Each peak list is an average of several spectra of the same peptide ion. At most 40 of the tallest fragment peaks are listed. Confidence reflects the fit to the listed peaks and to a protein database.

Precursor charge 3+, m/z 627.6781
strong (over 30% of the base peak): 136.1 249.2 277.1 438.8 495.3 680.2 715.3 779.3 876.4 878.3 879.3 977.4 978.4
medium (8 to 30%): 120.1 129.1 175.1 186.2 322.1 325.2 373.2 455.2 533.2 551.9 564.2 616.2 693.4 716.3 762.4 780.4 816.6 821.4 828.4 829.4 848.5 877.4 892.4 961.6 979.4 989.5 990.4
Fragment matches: y1 at 175.1, b5^2 at 277.1, b6^2 at 325.2, y3 at 373.2, b8^2 at 438.8, b4 at 455.2, b9^2 at 495.3, y4 at 533.2, b10^2 at 551.9, y5 at 680.2, b7 at 762.4, y6 at 779.3, y6 isotope at 780.4, y14^2 at 848.5, b8 at 876.4, b8 isotope at 877.4, y7 at 892.4, b9 at 989.5, b9 isotope at 990.4
Peptide call: GQLRPPINLLVM[+15.9949]C[+57.0215]PTR (confidence 0.99)
PTMs: oxidation on M12 and carbamidomethylation on C13
Elemental formula: C81H141N25O22S2
Matched intensity: 41%

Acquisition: This one is from Zea mays. The experiment used HCD for fragmentation. Fragment m/z values are accurate only to about 0.5.